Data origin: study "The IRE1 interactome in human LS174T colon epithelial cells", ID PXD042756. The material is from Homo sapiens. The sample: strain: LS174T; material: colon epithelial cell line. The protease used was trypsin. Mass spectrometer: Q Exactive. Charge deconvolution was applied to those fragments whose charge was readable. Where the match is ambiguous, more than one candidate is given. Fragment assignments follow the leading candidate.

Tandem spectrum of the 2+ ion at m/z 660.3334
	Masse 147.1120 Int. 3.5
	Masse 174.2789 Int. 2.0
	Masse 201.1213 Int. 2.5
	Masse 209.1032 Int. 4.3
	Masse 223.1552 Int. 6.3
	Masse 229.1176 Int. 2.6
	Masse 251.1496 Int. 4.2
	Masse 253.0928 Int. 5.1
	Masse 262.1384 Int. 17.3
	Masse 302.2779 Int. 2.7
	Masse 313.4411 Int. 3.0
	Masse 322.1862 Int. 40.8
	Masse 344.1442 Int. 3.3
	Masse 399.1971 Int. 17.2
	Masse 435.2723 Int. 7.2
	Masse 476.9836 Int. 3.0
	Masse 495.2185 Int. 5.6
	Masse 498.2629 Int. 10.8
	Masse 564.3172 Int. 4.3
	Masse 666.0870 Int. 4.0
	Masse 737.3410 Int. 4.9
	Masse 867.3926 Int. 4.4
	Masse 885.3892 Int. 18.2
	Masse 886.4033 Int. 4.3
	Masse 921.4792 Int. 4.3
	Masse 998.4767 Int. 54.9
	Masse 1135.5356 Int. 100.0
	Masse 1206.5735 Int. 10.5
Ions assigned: 147.1120 y1 +K, 262.1384 y2 +D, 399.1971 y3 +H, 498.2629 y4 +V, 885.3892 y7 +EEE, 998.4767 y8 +L, 1135.5356 y9 +H, 1206.5735 y10 +A, 322.1862 b3 +LAH, 435.2723 b4 +L, 564.3172 b5 +E, 867.3926 y7-H2O, 201.1213 int(EV-CO), 209.1032 int(AH), 223.1552 int(HL-CO), 229.1176 int(EV), 251.1496 int(HL), 253.0928 int(HD), 495.2185 int(EEVH)
Call: LAHLEEEVHDK, probability 0.99
Calculated monoisotopic mass: 1318.6517 Da
Mass error: +0.4 ppm
Share of listed intensity explained: 91%
Backbone bonds with an ion: 9 of 10
Species: Homo sapiens
Neutral mass: 1318.652 Da
Termini: one end was not made by the enzyme
Stretches of unproven order: none